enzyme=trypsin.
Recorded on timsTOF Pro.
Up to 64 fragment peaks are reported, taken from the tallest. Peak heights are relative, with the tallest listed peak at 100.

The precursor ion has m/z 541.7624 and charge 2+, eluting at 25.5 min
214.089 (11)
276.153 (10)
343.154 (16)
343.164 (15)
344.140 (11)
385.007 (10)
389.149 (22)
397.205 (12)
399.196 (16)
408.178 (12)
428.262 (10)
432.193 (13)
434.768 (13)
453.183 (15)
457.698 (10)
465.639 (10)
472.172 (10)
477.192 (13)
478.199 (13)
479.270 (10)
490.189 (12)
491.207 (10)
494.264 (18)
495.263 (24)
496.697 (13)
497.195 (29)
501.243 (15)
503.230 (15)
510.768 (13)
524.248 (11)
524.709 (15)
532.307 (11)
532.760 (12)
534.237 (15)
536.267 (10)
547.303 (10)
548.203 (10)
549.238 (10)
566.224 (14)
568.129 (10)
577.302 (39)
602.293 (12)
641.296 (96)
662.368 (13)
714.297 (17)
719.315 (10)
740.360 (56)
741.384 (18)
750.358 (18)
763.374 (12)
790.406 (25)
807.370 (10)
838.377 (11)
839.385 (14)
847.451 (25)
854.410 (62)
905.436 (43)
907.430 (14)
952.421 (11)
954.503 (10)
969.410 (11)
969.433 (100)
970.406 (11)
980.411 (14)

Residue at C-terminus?
Lysine, symbol K.

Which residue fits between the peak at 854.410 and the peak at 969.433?
The residue mass of aspartate (D) is 115.027, which matches the gap of 115.023.

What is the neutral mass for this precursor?
(m/z − 1.00728) × 2 = 1081.510 Da.

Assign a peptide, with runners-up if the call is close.
IDNVM(ox)AFEK, probability 99%

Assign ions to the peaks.
y2 at 276.153; b3 at 343.164; internal NVM(ox)A at 432.193; y4 at 494.264; precursor-H2O^2+ at 532.760; y5 at 641.296; y6 at 740.360; y7-CH4SO at 790.406; b7 at 807.370; y7 at 854.410; y8-CH4SO at 905.436; y8-NH3 at 952.421; y8 at 969.433